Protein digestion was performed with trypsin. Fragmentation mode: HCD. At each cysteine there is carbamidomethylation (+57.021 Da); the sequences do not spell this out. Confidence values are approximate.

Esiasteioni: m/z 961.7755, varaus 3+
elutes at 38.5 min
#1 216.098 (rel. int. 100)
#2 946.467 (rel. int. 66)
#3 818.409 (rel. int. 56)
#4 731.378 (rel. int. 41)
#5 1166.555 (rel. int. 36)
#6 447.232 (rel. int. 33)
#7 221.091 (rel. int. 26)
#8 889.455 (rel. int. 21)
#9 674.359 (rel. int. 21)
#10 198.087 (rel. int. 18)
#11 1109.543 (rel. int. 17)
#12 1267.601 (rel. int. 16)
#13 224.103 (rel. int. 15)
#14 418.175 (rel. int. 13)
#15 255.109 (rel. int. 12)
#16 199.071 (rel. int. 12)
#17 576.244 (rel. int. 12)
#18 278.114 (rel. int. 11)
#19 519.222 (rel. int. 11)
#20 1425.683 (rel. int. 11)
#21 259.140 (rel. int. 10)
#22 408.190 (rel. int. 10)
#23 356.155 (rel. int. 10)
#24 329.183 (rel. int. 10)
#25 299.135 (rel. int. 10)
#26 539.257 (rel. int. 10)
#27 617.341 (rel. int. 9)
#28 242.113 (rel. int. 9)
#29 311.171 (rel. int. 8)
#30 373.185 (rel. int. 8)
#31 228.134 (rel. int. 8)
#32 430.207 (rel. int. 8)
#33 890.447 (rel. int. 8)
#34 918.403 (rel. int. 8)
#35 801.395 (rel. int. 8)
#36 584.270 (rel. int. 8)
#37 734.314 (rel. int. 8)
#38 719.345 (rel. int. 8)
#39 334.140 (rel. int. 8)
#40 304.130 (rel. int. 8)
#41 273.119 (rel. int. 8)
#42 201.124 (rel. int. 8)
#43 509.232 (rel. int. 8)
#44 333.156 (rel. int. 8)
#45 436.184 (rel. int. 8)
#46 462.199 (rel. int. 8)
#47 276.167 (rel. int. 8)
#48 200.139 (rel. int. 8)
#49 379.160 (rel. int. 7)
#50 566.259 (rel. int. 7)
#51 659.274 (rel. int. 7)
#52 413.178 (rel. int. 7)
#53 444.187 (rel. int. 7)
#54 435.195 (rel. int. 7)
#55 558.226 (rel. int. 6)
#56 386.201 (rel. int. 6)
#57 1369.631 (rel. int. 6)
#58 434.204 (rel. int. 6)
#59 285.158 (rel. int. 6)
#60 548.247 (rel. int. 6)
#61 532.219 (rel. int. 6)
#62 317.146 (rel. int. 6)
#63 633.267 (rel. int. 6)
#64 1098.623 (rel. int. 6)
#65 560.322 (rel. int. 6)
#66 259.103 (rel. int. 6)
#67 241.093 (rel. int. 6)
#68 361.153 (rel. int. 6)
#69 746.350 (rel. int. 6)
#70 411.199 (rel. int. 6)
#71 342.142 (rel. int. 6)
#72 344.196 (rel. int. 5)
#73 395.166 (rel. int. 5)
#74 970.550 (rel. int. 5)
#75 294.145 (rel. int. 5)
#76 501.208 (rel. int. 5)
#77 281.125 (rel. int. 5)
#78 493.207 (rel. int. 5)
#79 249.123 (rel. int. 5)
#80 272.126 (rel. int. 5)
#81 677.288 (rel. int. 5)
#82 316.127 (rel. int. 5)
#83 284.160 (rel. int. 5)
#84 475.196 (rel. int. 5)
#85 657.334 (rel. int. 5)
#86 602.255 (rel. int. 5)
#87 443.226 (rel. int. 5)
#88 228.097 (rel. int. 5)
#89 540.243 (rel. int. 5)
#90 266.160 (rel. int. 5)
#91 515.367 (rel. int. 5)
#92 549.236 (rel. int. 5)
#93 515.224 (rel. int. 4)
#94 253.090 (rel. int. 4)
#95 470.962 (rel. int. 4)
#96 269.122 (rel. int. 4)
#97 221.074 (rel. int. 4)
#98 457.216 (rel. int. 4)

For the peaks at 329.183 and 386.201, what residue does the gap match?
The gap amounts to 57.018; the matching residue is glycine (G) at residue mass 57.021.

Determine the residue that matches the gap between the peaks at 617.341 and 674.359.
The gap equals 57.018 and corresponds to glycine (G), which has a residue mass of 57.021.

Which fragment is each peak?
  276.167 y2 +TR
  447.232 y4 +GN
  560.322 y5 +I
  617.341 y6 +G
  674.359 y7 +G
  731.378 y8 +G
  818.409 y9 +S
  889.455 y10 +A
  946.467 y11 +G
  1109.543 y12 +Y
  1166.555 y13 +G
  1267.601 y14 +T
  1425.683 y16 +GT
  216.098 b2 +TN
  329.183 b3 +I
  386.201 b4 +G
  443.226 b5 +G
  259.140 y2-NH3
  373.185 y3-NH3
  430.207 y4-NH3
  657.334 y7-NH3
  801.395 y9-NH3
  198.087 b2-H2O
  199.071 b2-NH3
  311.171 b3-H2O
  584.270 b7-NH3
  746.350 b8-H2O
  200.139 internal-NI-CO
  221.091 internal-GY
  228.134 internal-NI
  255.109 internal-GNT-H2O
  259.103 internal-SGGG
  273.119 internal-GNT
  278.114 internal-GYG
  285.158 internal-NIG
  317.146 internal-GTGT
  379.160 internal-GTGY

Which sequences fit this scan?
- TNIGGTGYGTGTGTGYGTTGYGASGGGIGNTR - 0.99

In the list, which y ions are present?
y2, y4, y5, y6, y7, y8, y9, y10, y11, y12, y13, y14 and y16.

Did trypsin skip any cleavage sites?
Missed sites: 0.

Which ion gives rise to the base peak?
You are looking at b2 at m/z 216.098, which corresponds to the first 2 residues (TN), charge 1+.

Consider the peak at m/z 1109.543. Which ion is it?
The signal at m/z 1109.543 is annotated y12: the last 12 residues (YGASGGGIGNTR), charge 1+.